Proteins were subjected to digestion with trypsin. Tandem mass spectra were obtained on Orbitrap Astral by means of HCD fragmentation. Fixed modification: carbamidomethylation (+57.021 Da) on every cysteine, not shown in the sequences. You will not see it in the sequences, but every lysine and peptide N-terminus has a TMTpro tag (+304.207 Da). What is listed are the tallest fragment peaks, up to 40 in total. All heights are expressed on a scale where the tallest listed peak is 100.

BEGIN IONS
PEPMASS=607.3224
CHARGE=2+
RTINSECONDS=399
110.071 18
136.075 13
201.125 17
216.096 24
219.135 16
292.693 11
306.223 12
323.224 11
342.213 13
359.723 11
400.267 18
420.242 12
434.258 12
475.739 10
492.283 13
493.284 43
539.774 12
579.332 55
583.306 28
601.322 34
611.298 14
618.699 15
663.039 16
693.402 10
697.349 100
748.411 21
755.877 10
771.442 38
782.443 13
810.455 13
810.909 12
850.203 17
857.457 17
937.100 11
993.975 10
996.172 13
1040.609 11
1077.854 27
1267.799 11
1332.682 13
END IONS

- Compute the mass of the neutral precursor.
  It comes to 1212.630 Da, via (m/z − 1.00728) × 2.

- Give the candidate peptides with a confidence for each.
  DYNIANTV 95%

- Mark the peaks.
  {"Imm-Y": 136.075, "y2-H2O": 201.125, "y2": 219.135, "b1": 420.242, "b2": 583.306, "b3": 697.349}

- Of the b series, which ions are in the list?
  b1, b2 and b3.

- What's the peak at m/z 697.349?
  Identity of m/z 697.349: b3 - the first 3 residues (DYN), charge 1+.